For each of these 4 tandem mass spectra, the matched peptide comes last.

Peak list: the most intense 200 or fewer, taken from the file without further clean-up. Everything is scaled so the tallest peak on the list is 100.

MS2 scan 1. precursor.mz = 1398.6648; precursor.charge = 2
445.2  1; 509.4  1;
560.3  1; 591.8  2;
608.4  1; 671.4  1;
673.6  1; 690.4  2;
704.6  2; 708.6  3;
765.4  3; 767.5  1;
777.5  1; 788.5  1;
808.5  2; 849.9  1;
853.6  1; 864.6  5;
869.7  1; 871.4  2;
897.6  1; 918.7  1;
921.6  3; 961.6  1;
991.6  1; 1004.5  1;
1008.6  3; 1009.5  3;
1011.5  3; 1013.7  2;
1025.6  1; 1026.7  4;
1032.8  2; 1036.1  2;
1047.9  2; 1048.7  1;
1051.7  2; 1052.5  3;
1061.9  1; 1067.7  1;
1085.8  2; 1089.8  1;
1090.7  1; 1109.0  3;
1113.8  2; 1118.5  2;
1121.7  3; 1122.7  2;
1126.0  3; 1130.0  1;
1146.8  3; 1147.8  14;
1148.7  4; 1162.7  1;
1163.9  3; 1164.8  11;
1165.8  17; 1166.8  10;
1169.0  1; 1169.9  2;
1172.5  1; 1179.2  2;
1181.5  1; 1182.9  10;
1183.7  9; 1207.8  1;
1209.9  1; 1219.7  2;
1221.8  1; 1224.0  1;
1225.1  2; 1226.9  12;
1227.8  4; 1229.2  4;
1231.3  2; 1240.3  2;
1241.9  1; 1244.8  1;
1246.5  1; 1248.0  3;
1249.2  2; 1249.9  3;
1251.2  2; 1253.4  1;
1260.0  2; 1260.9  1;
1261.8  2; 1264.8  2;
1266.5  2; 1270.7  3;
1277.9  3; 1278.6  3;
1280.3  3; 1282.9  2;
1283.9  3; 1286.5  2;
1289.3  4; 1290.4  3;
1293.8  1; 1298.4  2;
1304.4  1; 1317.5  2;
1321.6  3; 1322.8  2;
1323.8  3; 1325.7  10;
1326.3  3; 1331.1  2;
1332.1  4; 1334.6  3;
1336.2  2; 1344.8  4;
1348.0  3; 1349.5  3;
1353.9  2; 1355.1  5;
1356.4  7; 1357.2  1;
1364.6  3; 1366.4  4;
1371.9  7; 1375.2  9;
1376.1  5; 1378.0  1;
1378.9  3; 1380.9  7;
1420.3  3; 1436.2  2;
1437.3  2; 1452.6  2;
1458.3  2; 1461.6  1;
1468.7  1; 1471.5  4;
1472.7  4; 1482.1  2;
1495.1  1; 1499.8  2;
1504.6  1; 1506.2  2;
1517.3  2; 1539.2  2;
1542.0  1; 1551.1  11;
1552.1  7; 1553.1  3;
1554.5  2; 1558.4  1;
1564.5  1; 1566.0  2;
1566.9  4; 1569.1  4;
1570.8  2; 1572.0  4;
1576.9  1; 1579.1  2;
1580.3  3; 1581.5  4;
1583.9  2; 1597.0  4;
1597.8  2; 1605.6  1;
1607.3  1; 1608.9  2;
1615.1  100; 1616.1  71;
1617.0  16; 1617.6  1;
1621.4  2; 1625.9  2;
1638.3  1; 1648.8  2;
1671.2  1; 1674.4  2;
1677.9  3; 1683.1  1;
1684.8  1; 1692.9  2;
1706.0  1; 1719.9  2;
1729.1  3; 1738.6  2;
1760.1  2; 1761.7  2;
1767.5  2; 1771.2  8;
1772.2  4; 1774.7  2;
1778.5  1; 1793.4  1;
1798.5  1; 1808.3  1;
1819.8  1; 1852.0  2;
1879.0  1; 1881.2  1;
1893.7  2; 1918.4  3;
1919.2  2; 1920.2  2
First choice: GTYDSAIGNFGVPQYGGTM(+15.99)VGTVTYPK - probable, 90%
Peak labels: 1008.6 is b10-H2O, 1026.7 is b10, 1164.8 is b12-H2O, 1165.8 is b12-NH3, 1166.8 is b12-NH3 iso1, 1169.9 is y11, 1182.9 is b12, 1183.7 is b12 iso1, 1226.9 is y12, 1227.8 is y12 iso1, 1371.9 is y13-H2O, 1597.0 is y15-H2O, 1615.1 is y15, 1616.1 is y15 iso1, 1771.2 is y17, 1772.2 is y17 iso1

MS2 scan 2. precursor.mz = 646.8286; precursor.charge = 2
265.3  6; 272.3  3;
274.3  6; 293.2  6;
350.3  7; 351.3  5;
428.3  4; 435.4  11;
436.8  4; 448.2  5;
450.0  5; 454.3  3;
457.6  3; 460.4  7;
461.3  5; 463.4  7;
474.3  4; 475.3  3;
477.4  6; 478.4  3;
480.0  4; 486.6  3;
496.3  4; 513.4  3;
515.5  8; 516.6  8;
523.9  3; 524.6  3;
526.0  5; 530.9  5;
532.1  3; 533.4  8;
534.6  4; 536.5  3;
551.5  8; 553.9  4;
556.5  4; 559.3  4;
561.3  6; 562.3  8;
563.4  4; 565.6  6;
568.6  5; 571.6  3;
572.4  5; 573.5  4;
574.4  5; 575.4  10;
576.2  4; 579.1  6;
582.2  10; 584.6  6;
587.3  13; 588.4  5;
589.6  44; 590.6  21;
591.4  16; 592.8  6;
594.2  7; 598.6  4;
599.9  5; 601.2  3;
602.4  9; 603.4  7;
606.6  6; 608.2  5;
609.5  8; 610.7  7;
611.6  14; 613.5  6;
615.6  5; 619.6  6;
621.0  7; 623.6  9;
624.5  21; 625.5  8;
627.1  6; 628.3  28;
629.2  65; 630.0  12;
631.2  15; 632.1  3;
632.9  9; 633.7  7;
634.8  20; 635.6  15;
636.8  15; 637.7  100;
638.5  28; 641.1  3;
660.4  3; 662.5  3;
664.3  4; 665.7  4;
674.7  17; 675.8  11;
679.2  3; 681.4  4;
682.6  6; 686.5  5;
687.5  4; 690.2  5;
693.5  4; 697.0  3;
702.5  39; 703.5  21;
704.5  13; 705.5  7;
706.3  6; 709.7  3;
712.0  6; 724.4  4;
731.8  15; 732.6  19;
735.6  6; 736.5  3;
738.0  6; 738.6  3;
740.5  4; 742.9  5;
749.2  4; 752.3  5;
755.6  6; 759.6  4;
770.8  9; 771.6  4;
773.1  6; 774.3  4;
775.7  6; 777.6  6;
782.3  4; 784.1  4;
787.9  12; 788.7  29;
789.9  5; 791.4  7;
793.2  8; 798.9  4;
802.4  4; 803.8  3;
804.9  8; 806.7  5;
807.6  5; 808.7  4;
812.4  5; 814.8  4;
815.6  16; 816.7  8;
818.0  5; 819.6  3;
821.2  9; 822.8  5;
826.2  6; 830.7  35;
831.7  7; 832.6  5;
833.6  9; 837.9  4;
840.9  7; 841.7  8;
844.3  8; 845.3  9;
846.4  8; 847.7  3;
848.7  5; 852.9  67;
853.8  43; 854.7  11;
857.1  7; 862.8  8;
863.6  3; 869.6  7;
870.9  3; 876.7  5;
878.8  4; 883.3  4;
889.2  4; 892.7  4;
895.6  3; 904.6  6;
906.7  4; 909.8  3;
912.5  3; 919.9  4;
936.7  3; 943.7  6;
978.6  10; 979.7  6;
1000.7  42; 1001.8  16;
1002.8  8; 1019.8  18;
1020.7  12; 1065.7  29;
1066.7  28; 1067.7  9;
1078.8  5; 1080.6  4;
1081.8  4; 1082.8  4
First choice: YEGLQIEADVR - secure, 99%
Peak labels: 350.3 is b3, 435.4 is a4, 460.4 is y4, 589.6 is y5, 590.6 is y5 iso1, 637.7 is prec-H2O++, 702.5 is y6, 703.5 is y6 iso1, 815.6 is b7-H2O, 816.7 is b7-H2O iso1, 830.7 is y7, 831.7 is y7 iso1, 833.6 is b7, 904.6 is b8, 1000.7 is y9, 1001.8 is y9 iso1, 1019.8 is b9, 1020.7 is b9 iso1

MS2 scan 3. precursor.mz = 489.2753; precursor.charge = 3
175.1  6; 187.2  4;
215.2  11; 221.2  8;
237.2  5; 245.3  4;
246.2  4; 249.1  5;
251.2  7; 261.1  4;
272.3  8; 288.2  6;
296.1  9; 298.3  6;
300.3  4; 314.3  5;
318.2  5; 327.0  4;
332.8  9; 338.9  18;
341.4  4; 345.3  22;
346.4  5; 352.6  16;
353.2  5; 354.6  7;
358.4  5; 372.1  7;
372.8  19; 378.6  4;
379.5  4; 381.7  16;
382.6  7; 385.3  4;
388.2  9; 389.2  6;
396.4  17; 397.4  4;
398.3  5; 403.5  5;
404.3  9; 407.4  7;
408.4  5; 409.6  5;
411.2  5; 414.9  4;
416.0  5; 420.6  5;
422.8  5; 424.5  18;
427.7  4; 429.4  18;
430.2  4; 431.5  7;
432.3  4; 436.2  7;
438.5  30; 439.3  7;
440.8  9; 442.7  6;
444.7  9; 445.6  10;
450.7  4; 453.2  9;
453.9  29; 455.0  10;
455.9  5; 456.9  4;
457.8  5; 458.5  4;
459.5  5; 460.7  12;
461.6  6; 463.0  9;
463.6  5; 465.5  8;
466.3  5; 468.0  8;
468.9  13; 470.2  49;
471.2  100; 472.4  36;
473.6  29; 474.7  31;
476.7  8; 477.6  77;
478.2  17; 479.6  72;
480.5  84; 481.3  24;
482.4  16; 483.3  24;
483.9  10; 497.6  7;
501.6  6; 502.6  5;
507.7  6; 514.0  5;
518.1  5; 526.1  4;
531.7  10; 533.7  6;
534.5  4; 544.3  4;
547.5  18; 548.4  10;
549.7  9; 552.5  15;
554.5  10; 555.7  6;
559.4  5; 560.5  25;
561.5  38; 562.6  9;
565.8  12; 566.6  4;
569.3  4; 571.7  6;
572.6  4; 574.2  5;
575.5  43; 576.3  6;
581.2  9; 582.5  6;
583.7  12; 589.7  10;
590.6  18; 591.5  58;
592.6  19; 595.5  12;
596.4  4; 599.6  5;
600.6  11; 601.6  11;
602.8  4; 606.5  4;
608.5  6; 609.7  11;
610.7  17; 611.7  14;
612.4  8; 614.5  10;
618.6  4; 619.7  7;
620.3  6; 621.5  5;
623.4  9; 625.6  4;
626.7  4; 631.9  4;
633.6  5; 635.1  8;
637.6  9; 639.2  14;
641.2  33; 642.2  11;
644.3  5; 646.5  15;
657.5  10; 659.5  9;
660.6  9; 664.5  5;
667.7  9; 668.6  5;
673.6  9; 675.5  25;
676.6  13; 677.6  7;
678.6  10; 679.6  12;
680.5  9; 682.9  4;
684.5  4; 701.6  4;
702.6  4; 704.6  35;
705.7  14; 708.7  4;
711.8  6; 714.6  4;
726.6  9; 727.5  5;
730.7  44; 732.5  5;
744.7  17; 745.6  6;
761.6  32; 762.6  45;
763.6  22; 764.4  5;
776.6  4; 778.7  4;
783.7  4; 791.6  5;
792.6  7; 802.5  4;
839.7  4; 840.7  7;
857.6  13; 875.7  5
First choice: IHQLVLSDSQGLR - secure, 99%
Peak labels: 396.4 is b7++, 438.5 is y8++, 453.9 is b8++, 560.5 is y5, 561.5 is b10++, 591.5 is b5, 592.6 is b5 iso1, 646.5 is b12++, 675.5 is y6, 676.6 is y6 iso1, 704.6 is b6, 705.7 is b6 iso1, 762.6 is y7, 763.6 is y7 iso1, 791.6 is b7, 875.7 is y8

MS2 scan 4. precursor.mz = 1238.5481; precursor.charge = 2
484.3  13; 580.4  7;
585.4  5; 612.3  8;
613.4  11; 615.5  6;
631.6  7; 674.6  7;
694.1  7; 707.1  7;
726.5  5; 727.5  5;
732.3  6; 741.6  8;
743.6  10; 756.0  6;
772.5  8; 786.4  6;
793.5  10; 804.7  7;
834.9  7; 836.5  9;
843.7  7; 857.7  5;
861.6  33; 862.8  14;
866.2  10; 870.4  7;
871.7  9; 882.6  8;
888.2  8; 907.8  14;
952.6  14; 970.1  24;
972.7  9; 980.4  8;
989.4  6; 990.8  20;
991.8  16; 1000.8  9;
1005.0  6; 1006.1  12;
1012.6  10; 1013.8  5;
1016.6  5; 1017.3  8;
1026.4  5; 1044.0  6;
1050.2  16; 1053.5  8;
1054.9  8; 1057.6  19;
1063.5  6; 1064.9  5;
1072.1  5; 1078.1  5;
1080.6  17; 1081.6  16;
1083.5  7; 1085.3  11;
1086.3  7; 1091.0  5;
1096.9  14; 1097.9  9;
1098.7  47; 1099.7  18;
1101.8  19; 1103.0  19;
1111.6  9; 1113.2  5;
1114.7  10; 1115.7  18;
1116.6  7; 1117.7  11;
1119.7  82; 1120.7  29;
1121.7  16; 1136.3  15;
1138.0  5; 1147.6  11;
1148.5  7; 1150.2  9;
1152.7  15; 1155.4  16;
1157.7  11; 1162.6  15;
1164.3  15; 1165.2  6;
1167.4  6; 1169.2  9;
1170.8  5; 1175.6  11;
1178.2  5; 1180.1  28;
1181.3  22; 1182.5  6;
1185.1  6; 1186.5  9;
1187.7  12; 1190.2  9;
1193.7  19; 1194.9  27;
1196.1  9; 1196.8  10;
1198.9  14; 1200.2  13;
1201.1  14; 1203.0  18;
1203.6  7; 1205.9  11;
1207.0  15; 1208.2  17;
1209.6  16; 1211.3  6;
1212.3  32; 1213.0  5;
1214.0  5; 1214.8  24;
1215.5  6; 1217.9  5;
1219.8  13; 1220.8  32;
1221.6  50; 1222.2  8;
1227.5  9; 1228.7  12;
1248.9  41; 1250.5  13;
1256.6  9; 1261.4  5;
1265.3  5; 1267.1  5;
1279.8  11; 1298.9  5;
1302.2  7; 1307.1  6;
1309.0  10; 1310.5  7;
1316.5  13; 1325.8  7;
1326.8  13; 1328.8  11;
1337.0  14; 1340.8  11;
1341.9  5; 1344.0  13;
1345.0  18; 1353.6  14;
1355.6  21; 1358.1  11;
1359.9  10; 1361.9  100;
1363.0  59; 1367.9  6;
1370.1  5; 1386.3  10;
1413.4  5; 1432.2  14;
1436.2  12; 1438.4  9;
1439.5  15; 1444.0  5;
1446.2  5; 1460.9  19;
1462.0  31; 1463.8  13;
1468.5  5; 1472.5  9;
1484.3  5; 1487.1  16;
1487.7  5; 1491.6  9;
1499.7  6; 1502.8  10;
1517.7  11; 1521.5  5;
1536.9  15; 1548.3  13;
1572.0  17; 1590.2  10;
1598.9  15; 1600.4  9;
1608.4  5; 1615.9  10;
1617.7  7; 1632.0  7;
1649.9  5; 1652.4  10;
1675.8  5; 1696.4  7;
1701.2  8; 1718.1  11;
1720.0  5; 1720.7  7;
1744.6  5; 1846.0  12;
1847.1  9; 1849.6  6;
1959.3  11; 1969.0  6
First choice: QEDQEEEQVLEEETENGDVVK - probable, 90%
Peak labels: 484.3 is b4-NH3, 612.3 is b5-H2O, 613.4 is b5-NH3, 631.6 is y6, 743.6 is y7-NH3, 843.7 is y8-H2O, 861.6 is y8, 990.8 is y9, 991.8 is y9 iso1, 1016.6 is b8, 1098.7 is b9-NH3, 1099.7 is b9-NH3 iso1, 1115.7 is b9, 1116.6 is b9 iso1, 1119.7 is y10, 1120.7 is y10 iso1, 1228.7 is b10, 1248.9 is y11, 1361.9 is y12, 1363.0 is y12 iso1, 1460.9 is y13, 1572.0 is y14-NH3, 1615.9 is b13, 1718.1 is y15, 1846.0 is b15

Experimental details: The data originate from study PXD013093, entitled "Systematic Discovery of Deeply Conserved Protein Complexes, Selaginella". Sample organism: Selaginella moellendorffii. Native extract in Tris/NaCl/NP40 buffer; SEC or triple-column ion exchange (PolyWax, PolyWax, PolyCAT) HPLC fractionation; SP3 or ultrafiltration buffer exchange, reduction/alkylation, trypsin digest, C18 desalting; 75 min data-dependent LC-MS/MS on Orbitrap Fusion/Lumos. Cleaved with trypsin. For these measurements the instrument was Orbitrap Fusion Lumos. Low-resolution MS/MS; allow 0.5 m/z on fragment masses.